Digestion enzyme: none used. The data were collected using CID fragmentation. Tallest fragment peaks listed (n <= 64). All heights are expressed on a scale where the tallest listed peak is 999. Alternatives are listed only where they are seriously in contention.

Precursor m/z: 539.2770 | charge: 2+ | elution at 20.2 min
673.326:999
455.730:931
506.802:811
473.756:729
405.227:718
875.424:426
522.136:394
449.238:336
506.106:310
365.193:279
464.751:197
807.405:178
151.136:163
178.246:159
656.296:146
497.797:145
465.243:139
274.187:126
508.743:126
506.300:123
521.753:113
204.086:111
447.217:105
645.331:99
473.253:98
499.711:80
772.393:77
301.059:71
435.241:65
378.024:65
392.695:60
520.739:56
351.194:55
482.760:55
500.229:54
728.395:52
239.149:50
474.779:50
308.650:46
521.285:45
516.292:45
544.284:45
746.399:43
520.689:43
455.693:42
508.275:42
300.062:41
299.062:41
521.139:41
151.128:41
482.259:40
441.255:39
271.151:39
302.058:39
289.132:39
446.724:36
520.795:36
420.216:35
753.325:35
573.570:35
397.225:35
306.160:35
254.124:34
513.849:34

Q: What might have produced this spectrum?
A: NRSSVEVRM
Confidence in the match: very strong

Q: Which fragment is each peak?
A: {"b2-NH3": 254.12, "b2": 271.15, "y2-NH3": 289.13, "y2": 306.16, "y3": 405.23, "b8^2": 464.75, "y8-H2O^2": 473.25, "y8^2": 482.26, "a5": 516.29, "b5": 544.28, "a6": 645.33, "b6-NH3": 656.30, "b6": 673.33, "b7": 772.39, "y7": 807.41}

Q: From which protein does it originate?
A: Nuclear pore complex protein Nup93 (NUP93, Q8N1F7), residues 244 to 252.

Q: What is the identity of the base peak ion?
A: mz=673.326; ion=b6; description=the first 6 residues (NRSSVE), charge 1+

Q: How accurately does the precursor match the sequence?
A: The calculated m/z comes out at 539.2771, for an error of -0.2 ppm.

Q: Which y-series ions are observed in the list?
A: y2, y3, y7 and y8.